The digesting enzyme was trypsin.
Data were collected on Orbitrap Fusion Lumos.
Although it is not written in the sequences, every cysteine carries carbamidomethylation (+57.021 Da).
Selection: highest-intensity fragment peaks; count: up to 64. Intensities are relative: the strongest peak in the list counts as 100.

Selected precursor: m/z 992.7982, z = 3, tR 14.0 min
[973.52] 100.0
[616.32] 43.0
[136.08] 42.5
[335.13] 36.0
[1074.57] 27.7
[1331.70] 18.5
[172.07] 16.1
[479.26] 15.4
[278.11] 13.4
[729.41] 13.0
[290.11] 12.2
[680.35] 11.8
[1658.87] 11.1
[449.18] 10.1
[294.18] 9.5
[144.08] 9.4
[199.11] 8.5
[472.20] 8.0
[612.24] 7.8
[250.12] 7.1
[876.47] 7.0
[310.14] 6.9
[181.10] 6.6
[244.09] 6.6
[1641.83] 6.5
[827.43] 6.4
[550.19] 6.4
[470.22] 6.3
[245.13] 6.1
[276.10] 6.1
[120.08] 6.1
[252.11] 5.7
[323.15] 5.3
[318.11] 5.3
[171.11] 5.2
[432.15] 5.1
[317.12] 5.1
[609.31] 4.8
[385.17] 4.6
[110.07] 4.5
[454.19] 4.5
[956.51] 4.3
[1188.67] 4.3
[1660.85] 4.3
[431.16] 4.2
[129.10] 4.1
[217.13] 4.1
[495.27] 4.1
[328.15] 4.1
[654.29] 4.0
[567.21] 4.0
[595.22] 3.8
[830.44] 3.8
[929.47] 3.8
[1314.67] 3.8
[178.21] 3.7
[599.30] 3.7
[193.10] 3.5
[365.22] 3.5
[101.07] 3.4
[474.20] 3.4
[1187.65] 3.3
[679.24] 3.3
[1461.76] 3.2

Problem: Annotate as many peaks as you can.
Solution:
y2	294.18
y3	365.22
y4	479.26
y5	616.32
y6	729.41
y7	876.47
y8	973.52
y9	1074.57
y10	1187.65
y15	1658.87
b2	172.07
b3	335.13
b4	449.18
b5	612.24
y1-H2O	129.10
y5-NH3	599.30
y8-NH3	956.51
y12-NH3	1314.67
y15-NH3	1641.83
b3-H2O	317.12
b3-NH3	318.11
b4-H2O	431.16
b4-NH3	432.15
b5-NH3	595.22
a2	144.08
internal-PT-CO	171.11
internal-PT-H2O	181.10
internal-PT	199.11
internal-PF-CO	217.13
internal-DQ	244.09
internal-PF	245.13
internal-YN-CO	250.12
internal-HN	252.11
internal-YN	278.11
internal-PTE-H2O	310.14
internal-HNA	323.15
internal-PTE	328.15
internal-PTEG	385.17
internal-HNAF	470.22
internal-PTEGS	472.20
internal-PFIH	495.27
internal-PFIHNA	680.35
Imm-Q	101.07
Imm-H	110.07
Imm-F	120.08
Imm-Y	136.08

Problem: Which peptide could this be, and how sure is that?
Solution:
1) NGYNYTDQFGASPTEGSLTPFIHNAFK, 99%